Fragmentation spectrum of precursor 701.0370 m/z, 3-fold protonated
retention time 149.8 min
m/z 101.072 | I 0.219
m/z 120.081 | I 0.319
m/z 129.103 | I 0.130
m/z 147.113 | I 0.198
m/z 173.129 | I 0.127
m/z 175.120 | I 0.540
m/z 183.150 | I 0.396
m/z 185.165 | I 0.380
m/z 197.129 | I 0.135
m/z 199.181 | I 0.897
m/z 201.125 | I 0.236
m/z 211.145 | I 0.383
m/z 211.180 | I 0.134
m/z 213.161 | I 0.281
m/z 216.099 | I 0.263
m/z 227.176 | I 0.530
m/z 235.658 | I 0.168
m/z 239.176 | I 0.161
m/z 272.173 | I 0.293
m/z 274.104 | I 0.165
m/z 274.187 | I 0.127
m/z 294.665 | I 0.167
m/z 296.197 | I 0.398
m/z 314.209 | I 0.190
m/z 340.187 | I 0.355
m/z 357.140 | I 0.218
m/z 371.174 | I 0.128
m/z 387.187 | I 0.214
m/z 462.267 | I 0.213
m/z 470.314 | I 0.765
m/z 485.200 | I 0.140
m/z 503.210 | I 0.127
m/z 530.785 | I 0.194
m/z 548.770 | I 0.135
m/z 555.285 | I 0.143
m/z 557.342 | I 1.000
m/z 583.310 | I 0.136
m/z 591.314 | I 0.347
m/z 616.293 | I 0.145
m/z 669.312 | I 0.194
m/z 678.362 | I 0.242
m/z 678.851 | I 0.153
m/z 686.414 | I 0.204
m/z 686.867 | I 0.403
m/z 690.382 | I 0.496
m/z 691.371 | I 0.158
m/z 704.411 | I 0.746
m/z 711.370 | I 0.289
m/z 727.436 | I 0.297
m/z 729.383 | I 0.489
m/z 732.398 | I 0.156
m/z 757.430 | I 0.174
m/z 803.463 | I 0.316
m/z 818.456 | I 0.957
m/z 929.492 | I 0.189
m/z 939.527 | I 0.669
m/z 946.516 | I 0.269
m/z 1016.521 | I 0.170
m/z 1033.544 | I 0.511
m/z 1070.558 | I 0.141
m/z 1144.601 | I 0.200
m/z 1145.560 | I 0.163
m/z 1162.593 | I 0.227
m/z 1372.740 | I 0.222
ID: ILSDATQPLESQNFSPVVR [0.99]
Modified residues: none
Calculated monoisotopic mass: 2100.0851 Da
Mass error: +1.9 ppm
Cleavages seen: 12 of 18
Species: Homo sapiens
Precursor neutral mass: 2100.089 Da
Order taken from the database: D4-Q7, P8-L9, P16-V17
Annotation: 175.120 is y1 +R, 274.187 is y2 +V, 470.314 is y4 +PV, 235.658 is y4++, 557.342 is y5 +S, 704.411 is y6 +F, 818.456 is y7 +N, 946.516 is y8 +Q, 1033.544 is y9 +S, 1162.593 is y10 +E, 1372.740 is y12 +PL, 686.867 is y12++, 227.176 is b2 +IL, 314.209 is b3 +S, 729.383 is b7, 939.527 is b9 +PL, 929.492 is y8-NH3, 1016.521 is y9-NH3, 1145.560 is y10-NH3, 678.362 is y12-NH3++, 296.197 is b3-H2O, 583.310 is b6-H2O, 711.370 is b7-H2O, 199.181 is a2, 173.129 is internal LS-CO, 183.150 is internal PL-CO, 197.129 is internal PV, 201.125 is internal LS, 211.145 is internal PL, 216.099 is internal SQ, 274.104 is internal SDA, 340.187 is internal PLE, 387.187 is internal LSDA, 101.072 is immonium Q, 120.081 is immonium F

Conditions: The specimen is from Homo sapiens. Ions fragmented via HCD.